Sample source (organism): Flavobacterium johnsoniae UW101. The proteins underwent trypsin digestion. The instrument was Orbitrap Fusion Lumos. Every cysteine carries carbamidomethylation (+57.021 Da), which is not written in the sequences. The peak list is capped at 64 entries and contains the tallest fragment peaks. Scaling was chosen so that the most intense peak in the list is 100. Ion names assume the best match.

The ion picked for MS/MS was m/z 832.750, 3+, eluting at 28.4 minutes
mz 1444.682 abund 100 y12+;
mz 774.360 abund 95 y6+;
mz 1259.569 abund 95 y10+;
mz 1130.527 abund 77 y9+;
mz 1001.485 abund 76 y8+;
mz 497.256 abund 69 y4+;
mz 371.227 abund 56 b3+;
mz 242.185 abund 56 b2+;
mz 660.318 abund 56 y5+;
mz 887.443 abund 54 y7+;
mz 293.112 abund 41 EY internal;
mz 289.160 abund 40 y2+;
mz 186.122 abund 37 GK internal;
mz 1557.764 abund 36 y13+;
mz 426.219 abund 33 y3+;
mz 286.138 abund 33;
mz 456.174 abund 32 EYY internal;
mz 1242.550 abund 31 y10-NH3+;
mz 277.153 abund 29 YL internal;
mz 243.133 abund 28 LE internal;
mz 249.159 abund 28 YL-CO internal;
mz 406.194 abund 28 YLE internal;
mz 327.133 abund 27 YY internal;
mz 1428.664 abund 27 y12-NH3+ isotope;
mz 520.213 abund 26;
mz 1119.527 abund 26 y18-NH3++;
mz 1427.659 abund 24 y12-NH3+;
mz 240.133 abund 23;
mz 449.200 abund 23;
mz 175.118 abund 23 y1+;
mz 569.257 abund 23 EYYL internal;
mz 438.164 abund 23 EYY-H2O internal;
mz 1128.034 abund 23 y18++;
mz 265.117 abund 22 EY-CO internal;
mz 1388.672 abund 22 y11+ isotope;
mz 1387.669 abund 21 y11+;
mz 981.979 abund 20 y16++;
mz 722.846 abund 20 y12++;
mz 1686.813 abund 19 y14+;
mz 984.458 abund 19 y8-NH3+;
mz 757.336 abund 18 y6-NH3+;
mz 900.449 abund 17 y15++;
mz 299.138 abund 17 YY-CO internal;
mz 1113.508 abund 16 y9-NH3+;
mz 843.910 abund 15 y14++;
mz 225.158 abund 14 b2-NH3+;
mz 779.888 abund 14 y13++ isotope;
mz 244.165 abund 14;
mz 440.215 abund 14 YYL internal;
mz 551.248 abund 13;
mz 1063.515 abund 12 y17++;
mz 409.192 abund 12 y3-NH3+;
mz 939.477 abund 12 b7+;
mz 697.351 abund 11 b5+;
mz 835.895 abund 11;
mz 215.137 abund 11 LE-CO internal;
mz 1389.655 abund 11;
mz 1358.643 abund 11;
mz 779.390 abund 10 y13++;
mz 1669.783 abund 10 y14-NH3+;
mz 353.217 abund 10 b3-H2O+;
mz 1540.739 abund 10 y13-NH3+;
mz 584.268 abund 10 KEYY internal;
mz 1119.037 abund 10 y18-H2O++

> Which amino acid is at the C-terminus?
The residue is arginine (R).

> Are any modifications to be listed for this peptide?
No modifications to list.

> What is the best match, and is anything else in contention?
LKEYYLELGKEENLNYAHNR, 99%

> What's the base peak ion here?
The peak at m/z 1444.682 is the ion y12+, which here means the last 12 residues (GKEENLNYAHNR), charge 1+.